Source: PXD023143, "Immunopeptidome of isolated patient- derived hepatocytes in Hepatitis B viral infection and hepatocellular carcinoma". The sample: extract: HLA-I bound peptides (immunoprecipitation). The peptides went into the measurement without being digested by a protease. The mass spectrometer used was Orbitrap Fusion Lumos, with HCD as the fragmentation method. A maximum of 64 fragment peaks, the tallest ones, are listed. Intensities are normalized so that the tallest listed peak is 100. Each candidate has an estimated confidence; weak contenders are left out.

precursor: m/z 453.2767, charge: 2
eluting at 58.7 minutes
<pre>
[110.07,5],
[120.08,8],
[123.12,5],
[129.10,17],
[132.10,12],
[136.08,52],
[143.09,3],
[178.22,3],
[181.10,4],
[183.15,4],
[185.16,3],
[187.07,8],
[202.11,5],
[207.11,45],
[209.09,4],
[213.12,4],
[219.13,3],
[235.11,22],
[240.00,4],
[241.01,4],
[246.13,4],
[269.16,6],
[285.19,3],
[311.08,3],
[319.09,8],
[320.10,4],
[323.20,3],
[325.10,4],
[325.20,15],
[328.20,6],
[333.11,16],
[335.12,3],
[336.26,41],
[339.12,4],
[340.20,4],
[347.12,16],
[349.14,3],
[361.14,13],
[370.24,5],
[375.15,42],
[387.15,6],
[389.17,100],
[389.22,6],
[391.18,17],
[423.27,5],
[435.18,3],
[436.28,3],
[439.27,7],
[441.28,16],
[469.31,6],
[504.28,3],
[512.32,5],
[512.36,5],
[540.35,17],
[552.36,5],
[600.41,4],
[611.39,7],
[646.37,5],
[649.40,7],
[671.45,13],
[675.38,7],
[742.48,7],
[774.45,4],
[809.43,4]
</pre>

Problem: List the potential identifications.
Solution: YAAGAKLVL, probable

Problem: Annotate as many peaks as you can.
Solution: 132.10 y1; 136.08 imm. Y; 207.11 a2; 235.11 b2; 328.20 internal-AGAK; 370.24 internal-GAKL; 600.41 y6; 671.45 y7; 675.38 b7; 742.48 y8; 774.45 b8

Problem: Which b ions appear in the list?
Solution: b2, b7 and b8.

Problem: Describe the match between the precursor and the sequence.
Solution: The calculated m/z equals 453.2764; accordingly, the error equals +0.7 ppm.

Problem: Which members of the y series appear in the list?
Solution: y1, y6, y7 and y8.